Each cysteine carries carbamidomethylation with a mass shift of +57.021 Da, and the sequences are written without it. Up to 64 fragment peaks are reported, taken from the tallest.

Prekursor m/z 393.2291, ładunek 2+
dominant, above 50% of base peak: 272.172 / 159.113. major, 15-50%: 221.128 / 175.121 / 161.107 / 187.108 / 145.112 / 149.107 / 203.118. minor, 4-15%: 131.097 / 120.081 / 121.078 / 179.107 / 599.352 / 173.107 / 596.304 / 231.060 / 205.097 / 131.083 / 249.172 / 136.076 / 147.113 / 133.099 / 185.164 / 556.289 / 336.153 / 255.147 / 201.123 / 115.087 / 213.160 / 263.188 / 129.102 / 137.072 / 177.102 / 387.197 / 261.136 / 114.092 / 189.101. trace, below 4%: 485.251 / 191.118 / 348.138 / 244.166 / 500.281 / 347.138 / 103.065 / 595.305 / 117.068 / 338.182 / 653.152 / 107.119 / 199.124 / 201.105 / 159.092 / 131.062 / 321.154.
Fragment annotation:
m/z 159.11: a2
m/z 175.12: y1
m/z 185.16: VL-28 internal
m/z 187.11: b2
m/z 213.16: VL internal
m/z 255.15: y2-17
m/z 272.17: y2
m/z 387.20: y3
m/z 500.28: y4
m/z 599.35: y5
Interpretation: SVVLDPR (98%)
PTMs: none | Calculated monoisotopic mass: 784.4443 Da | Share of listed intensity explained: 43% | Measured neutral mass: 784.444 Da | Residues whose order the peaks leave open: S1-V2

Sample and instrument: In terms of species, the sample is from Physcomitrium patens. Enzymatic digestion was performed using trypsin. Instrument: Q Exactive (fragmentation by HCD).